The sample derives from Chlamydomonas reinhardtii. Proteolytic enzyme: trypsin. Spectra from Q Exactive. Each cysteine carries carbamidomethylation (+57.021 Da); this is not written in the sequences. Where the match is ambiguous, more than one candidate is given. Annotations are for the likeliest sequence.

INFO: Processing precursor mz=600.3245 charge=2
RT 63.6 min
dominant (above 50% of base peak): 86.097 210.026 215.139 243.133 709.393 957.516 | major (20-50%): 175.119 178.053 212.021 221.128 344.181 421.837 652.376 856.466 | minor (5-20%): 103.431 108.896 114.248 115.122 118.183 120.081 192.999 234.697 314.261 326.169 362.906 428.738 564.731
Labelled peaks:
L/I immonium	86.10
F immonium	120.08
y1	175.12
a2	215.14
b2	243.13
b3-H2O	326.17
b3	344.18
y7++	428.74
y5	652.38
y6	709.39
y7	856.47
y8	957.52
Peptide call: LETFGSVYKR 99%
Calculated mass: 1198.6346 Da | Mass error: -0.1 ppm | Bond coverage: 5 of 9 | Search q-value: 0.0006 | Protein: 40S ribosomal protein S7 (CHLRE_12g498900v5, A8JGI9) | Position in protein: 169-178 | Protein's organism: Chlamydomonas reinhardtii | Neutral mass: 1198.634 Da